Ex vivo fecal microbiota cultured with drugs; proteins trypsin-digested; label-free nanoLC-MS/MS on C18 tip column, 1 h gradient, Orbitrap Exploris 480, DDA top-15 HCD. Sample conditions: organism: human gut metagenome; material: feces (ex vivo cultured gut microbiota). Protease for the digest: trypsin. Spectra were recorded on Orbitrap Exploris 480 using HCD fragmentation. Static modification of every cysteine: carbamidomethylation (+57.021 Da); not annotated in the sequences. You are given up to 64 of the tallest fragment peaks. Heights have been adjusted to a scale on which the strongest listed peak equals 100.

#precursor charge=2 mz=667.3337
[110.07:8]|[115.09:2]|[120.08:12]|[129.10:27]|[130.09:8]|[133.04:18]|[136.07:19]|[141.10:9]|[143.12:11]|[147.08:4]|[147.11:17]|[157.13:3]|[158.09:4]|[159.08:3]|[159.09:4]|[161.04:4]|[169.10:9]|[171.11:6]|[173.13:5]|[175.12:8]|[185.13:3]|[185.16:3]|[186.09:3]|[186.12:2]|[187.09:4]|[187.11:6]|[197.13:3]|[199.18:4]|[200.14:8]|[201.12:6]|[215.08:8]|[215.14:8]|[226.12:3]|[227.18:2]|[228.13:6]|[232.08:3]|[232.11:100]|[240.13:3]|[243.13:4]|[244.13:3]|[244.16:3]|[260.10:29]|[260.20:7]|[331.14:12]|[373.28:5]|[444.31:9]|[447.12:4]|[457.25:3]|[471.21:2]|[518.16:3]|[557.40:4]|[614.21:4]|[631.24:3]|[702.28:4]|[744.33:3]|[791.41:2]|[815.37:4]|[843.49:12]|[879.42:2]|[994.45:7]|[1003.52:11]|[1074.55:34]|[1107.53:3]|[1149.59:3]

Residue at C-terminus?
Lysine (K)

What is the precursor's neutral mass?
Result 1332.653 Da; calc: (m/z − 1.00728) × 2.

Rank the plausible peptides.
{"CVACGNDIALIK": 0.99}

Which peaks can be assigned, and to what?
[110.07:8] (none)|[115.09:2] (none)|[120.08:12] (none)|[129.10:27] (y1-H2O)|[130.09:8] (y1-NH3)|[133.04:18] (a1)|[136.07:19] (none)|[141.10:9] (none)|[143.12:11] (int(VA-CO))|[147.08:4] (none)|[147.11:17] (y1)|[157.13:3] (int(IA-CO))|[158.09:4] (none)|[159.08:3] (none)|[159.09:4] (none)|[161.04:4] (none)|[169.10:9] (none)|[171.11:6] (int(VA))|[173.13:5] (none)|[175.12:8] (none)|[185.13:3] (int(IA))|[185.16:3] (none)|[186.09:3] (none)|[186.12:2] (none)|[187.09:4] (none)|[187.11:6] (none)|[197.13:3] (none)|[199.18:4] (int(LI-CO))|[200.14:8] (none)|[201.12:6] (none)|[215.08:8] (none)|[215.14:8] (none)|[226.12:3] (none)|[227.18:2] (int(LI))|[228.13:6] (none)|[232.08:3] (none)|[232.11:100] (a2)|[240.13:3] (none)|[243.13:4] (none)|[244.13:3] (none)|[244.16:3] (none)|[260.10:29] (b2)|[260.20:7] (y2)|[331.14:12] (b3)|[373.28:5] (y3)|[444.31:9] (y4)|[447.12:4] (int(CGND))|[457.25:3] (none)|[471.21:2] (none)|[518.16:3] (none)|[557.40:4] (y5)|[614.21:4] (none)|[631.24:3] (none)|[702.28:4] (none)|[744.33:3] (none)|[791.41:2] (none)|[815.37:4] (none)|[843.49:12] (y8)|[879.42:2] (none)|[994.45:7] (none)|[1003.52:11] (y9)|[1074.55:34] (y10)|[1107.53:3] (none)|[1149.59:3] (none)